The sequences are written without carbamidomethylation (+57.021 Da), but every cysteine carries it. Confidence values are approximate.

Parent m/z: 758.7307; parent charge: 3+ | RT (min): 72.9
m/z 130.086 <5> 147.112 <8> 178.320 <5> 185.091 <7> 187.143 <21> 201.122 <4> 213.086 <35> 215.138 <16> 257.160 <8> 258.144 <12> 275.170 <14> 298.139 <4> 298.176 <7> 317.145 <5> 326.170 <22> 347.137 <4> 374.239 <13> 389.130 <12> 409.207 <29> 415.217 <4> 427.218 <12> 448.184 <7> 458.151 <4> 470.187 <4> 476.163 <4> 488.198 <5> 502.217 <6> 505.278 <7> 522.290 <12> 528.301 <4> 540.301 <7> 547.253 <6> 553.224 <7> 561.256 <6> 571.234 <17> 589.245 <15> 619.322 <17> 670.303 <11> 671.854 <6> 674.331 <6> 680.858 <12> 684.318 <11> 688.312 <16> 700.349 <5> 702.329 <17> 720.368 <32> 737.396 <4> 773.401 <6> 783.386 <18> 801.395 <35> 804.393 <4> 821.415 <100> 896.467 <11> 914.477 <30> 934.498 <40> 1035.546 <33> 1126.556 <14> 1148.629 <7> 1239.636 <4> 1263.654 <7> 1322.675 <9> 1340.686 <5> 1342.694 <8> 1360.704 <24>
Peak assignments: [(130.086, "y1-NH3"), (147.112, "y1"), (185.091, "int. PD-CO"), (187.143, "a2"), (201.122, "int. SI"), (213.086, "int. PD"), (215.138, "b2"), (257.160, "y2-H2O"), (258.144, "y2-NH3"), (275.170, "y2"), (317.145, "int. TTN"), (326.170, "int. LPD"), (347.137, "int. TNM"), (374.239, "y3"), (389.130, "int. TGDD"), (415.217, "int. DSIV"), (427.218, "int. PDLT"), (448.184, "int. TTNM"), (502.217, "b5"), (505.278, "y4"), (540.301, "int. PDLTI"), (571.234, "b6-H2O"), (589.245, "b6"), (619.322, "y5"), (671.854, "y12-H2O++"), (674.331, "a7"), (680.858, "y12++"), (684.318, "b7-H2O"), (702.329, "b7"), (720.368, "y6"), (737.396, "y13++"), (773.401, "a8"), (783.386, "b8-H2O"), (801.395, "b8"), (804.393, "y7-NH3"), (821.415, "y7"), (896.467, "b9-H2O"), (914.477, "b9"), (934.498, "y8"), (1035.546, "y9"), (1126.556, "b11"), (1148.629, "y10"), (1239.636, "b12"), (1263.654, "y11"), (1322.675, "b13-H2O"), (1340.686, "b13"), (1342.694, "y12-H2O"), (1360.704, "y12")]
Candidates, best first:
1. ITGDDSIVLPDLTITTNMVQK | firm, 99%
Chemical formula: C98H168N24O35S
Calculated mass: 2273.1825 Da
Intensity explained: 85%
Backbone bonds with an ion: 17 of 20
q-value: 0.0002
Source protein: Methanogen extracellular protein (TIGR04279 family) (MMP0369, Q6M0A2)
Location: 347-367
Observed mass: 2273.170 Da

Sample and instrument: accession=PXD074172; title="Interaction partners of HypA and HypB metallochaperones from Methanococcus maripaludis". The material is from Methanococcus maripaludis. Recorded for this sample: material: Strep-Tactin affinity-purified protein complexes. Proteins were cut into peptides with trypsin. Note that the instrument was Orbitrap Fusion Lumos.